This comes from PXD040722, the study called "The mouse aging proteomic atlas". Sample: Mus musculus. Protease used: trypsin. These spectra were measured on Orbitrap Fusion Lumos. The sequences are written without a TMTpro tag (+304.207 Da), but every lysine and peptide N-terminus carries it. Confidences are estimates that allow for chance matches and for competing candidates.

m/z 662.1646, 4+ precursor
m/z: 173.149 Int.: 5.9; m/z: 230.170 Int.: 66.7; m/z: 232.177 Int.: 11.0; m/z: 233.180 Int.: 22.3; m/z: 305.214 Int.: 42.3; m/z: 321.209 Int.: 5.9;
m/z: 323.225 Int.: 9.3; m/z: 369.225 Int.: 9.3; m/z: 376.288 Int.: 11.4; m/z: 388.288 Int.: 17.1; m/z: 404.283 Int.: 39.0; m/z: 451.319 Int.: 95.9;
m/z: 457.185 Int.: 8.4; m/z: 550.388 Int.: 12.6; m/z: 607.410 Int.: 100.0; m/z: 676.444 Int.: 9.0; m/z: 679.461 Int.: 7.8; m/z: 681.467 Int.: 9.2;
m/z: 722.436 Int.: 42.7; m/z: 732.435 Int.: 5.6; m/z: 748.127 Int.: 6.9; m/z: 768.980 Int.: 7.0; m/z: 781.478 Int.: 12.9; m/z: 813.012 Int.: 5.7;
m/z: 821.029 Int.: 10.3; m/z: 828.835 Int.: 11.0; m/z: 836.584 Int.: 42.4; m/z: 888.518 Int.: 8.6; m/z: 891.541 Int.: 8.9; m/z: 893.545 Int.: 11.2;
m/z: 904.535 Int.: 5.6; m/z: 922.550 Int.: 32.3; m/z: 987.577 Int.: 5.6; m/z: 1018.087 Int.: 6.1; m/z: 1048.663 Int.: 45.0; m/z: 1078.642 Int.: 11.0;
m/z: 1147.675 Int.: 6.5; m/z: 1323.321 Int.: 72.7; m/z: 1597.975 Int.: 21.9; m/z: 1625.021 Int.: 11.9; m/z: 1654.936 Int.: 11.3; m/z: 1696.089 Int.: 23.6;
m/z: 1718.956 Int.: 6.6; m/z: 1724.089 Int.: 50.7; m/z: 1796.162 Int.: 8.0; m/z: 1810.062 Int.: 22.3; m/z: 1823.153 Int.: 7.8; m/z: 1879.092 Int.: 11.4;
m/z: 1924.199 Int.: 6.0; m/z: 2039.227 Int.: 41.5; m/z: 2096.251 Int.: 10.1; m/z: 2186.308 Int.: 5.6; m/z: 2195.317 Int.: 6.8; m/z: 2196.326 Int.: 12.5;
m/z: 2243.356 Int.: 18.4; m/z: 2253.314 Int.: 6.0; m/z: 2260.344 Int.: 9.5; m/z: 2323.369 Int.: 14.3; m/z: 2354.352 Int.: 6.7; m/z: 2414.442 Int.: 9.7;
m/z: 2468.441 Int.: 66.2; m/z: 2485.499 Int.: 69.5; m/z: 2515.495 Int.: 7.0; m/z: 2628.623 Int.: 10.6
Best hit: VKPDKSGVVTDGVK
Est. probability: 99%
Lower-ranked matches: -
Calculated monoisotopic mass: 2644.6270 Da
Error: +0.9 ppm
Matched intensity: 59%
Bonds covered: 11 of 13
Order not fixed by the main ion series: P3-D4, K5-S6
Peak identities:
305.214,intact tag
376.288,a1
404.283,b1
451.319,y1
550.388,y2
607.410,y3
722.436,y4
748.127,y13^3
813.012,b7^2
836.584,b2
904.535,y6-H2O
922.550,y6
1048.663,b4
1078.642,y8
1323.321,precursor^2
1597.975,y10
1625.021,b7
1696.089,a8
1724.089,b8
1810.062,y12
1823.153,b9
1924.199,b10
2039.227,b11
2096.251,b12
2195.317,b13
2196.326,b13+i